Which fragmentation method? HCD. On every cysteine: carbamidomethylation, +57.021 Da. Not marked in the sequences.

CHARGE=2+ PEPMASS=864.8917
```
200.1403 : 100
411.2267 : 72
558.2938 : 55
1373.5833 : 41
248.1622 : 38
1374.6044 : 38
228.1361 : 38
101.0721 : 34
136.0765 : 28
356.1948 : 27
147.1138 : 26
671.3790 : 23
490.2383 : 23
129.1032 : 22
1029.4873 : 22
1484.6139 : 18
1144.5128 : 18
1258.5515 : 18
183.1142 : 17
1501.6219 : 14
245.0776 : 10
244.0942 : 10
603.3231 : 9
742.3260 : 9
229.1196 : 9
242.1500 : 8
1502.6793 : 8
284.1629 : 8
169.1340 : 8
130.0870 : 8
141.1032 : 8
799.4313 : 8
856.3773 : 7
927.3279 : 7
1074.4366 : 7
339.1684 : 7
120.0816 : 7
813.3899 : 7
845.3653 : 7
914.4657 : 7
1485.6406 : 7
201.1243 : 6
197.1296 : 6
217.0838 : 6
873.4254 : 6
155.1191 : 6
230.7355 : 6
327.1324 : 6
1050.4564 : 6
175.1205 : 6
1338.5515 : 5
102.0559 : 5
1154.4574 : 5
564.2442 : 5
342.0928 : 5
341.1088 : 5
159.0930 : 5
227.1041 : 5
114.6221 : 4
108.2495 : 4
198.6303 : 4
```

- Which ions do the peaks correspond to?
  y(1) at 147.11, y(2) at 248.16, y(3) at 411.23, y(4) at 558.29, y(5) at 671.38, y(6) at 799.43, y(7) at 914.47, y(8) at 1029.49, y(9) at 1144.51, y(10) at 1258.55, y(11) at 1373.58, y(12) at 1501.62, b(2) at 228.14, b(3) at 356.19, y(1)-H2O at 129.10, y(1)-NH3 at 130.09, y(9)-NH3(2+) at 564.24, y(12)-NH3 at 1484.61, y(12)-H2O(2+) at 742.33, b(3)-NH3 at 339.17, b(10)-NH3 at 1154.46, a(2) at 200.14, parent-NH3(2+) at 856.38, int. LQ at 242.15, int. QD at 244.09, immonium Q at 101.07, immonium F at 120.08, immonium Y at 136.08

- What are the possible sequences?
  {"NLQDNDDDQLFYTK": "99%"}

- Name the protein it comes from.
  Procollagen-lysine,2-oxoglutarate 5-dioxygenase 2 (PLOD2, O00469), residues 184 to 197.

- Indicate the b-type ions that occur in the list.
  b2 and b3.